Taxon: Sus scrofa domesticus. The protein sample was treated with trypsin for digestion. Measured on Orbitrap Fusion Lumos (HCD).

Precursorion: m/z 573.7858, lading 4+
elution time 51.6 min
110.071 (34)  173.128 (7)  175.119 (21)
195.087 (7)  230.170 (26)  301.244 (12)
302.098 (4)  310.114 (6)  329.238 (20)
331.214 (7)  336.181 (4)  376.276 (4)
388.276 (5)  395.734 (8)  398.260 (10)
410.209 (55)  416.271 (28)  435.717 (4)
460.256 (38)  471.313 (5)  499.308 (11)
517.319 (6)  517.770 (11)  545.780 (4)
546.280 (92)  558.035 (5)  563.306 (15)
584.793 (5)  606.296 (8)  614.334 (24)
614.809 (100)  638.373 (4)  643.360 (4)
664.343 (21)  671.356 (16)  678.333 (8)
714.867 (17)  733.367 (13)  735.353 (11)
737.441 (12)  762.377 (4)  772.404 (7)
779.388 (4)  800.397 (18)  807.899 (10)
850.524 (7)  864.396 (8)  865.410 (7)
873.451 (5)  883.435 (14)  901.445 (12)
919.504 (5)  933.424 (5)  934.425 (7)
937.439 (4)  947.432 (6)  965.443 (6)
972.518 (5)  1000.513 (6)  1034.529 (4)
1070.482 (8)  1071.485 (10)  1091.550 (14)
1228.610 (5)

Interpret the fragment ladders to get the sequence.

With a charge of 4+, the precursor at m/z 573.7858 amounts to 2291.114 Da as a neutral molecule.

From the C-terminus, the y series, with water plus one proton (19.018) as its origin:
y1 175.119: +156.101 = R
y? 919.504: +744.385 = residues not identified by this step
y? 1034.529: +115.025 = D
y? 1091.550: +57.021 = G
y? 1228.610: +137.060 = H
Spacing between the final y ion and MH+: 1063.51 = residues not identified by this step

The b series goes from the N-terminus, and its starting value is a proton (1.007):
b1 329.238: +328.231 = V with the terminal +229.16
b2 416.271: +87.033 = S
b3 563.306: +147.035 = M(+15.99)
b4 678.333: +115.027 = tentatively D
b5 735.353: +57.020 = G
b6 864.396: +129.043 = E
b7 965.443: +101.047 = T

From b 965.443, y 1228.610 and the neutral mass: 99.08 = V

These singly charged ions give only part of the sequence: (+229.16)-VSM(+15.99)[115.027]GETVHGD[744.385]R.

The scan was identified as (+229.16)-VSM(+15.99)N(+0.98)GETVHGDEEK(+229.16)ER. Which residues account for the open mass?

Gap 115.027 -> N(+0.98) (115.027)
Gap 744.385 -> EEK(+229.16)E (744.386)
The whole peptide comes to 2291.111 Da, against 2291.114 measured.

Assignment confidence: 99%
Marked peaks:
175.119,y(1)
331.214,y(3)²⁺
395.734,y(4)²⁺
919.504,y(5)
460.256,y(5)²⁺
1034.529,y(6)
517.770,y(6)²⁺
1091.550,y(7)
546.280,y(7)²⁺
1228.610,y(8)
614.809,y(8)²⁺
410.209,y(8)³⁺
664.343,y(9)²⁺
714.867,y(10)²⁺
779.388,y(11)²⁺
807.899,y(12)²⁺
865.410,y(13)²⁺
329.238,b(1)
416.271,b(2)
563.306,b(3)
678.333,b(4)
735.353,b(5)
864.396,b(6)
965.443,b(7)
606.296,y(8)-NH3²⁺
398.260,b(2)-H2O
499.308,b(3)-CH4SO
614.334,b(4)-CH4SO
671.356,b(5)-CH4SO
800.397,b(6)-CH4SO
901.445,b(7)-CH4SO
947.432,b(7)-H2O
1000.513,b(8)-CH4SO
301.244,a(1)
388.276,a(2)
195.087,internal-HG
302.098,internal-N(+0.98)GE
310.114,internal-HGD
110.071,immonium H
230.170,tag ion